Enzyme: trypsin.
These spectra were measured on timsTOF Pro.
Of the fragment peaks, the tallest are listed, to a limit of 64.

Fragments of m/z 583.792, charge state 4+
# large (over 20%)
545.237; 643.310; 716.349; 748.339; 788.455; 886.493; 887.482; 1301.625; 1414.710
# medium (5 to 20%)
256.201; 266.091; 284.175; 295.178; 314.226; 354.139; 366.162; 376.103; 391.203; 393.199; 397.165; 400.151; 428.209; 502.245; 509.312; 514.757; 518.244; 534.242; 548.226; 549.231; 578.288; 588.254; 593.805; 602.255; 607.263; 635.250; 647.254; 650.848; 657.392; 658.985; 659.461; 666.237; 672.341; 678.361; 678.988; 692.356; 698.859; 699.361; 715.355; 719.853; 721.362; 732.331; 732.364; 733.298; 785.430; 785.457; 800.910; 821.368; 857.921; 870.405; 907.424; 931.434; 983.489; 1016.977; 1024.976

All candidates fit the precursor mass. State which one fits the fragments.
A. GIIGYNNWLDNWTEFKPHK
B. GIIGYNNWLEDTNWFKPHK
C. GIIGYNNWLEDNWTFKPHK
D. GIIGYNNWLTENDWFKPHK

A: GIIGYNNWLDNWTEFKPHK.

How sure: firm
Assigned peaks: 1414.710 y11 | 1301.625 y10 | 886.493 y7 | 732.364 b7 | 785.430 y6 | 509.312 y4 | 715.355 b7-NH3 | 256.201 a3 | 593.805 y9²⁺ | 857.921 y13²⁺ | 721.362 y17³⁺ | 800.910 y12²⁺ | 284.175 y2 | 1024.976 b17²⁺ | 698.859 y11-H2O²⁺